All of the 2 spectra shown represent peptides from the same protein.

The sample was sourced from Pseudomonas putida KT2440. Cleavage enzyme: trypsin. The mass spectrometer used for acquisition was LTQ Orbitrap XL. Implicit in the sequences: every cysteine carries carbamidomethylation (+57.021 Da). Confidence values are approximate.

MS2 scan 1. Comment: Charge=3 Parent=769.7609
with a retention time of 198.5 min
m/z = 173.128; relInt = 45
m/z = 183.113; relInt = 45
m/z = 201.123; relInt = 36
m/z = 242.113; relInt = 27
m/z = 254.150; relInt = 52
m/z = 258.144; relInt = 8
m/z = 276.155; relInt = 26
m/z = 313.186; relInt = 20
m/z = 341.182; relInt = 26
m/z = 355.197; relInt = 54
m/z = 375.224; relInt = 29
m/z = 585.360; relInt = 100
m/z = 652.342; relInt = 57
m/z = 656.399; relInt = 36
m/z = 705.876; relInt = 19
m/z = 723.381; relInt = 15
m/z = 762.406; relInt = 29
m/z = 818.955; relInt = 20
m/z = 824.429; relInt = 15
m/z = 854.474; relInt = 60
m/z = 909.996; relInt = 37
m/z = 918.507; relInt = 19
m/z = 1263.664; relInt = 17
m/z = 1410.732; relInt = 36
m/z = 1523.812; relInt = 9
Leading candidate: LSATVQALLFENNHLAPIVEK, very high, 99%
Peaks accounted for: 585.360 [y5] | 854.474 [y15 2+] | 355.197 [b4-H2O] | 254.150 [b3-H2O] | 183.113 [b2-H2O] | 173.128 [a2] | 909.996 [y16-NH3 2+] | 201.123 [b2] | 656.399 [y6] | 1410.732 [y12] | 762.406 [y13 2+] | 375.224 [y3] | 276.155 [y2] | 818.955 [y14 2+] | 313.186 [internal QAL] | 705.876 [y12 2+] | 918.507 [y16 2+] | 1263.664 [y11] | 1523.812 [y13] | 258.144 [y2-H2O]

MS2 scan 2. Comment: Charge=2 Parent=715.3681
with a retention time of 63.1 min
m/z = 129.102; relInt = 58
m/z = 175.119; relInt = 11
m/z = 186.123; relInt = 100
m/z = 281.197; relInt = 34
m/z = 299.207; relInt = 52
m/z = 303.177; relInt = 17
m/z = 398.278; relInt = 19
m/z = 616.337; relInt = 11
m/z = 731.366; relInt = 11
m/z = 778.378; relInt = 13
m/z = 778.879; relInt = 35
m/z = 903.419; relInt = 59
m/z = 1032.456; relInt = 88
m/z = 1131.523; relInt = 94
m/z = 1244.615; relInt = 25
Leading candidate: GKIVEGDDALEQR, very high, 99%
Peaks accounted for: 186.123 [b2] | 1131.523 [y10] | 1032.456 [y9] | 903.419 [y8] | 299.207 [b3] | 281.197 [b3-H2O] | 1244.615 [y11] | 398.278 [b4] | 303.177 [y2] | 175.119 [y1] | 616.337 [y5] | 731.366 [y6]

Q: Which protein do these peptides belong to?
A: Mannosyltransferase (PP_1780, Q88LZ6).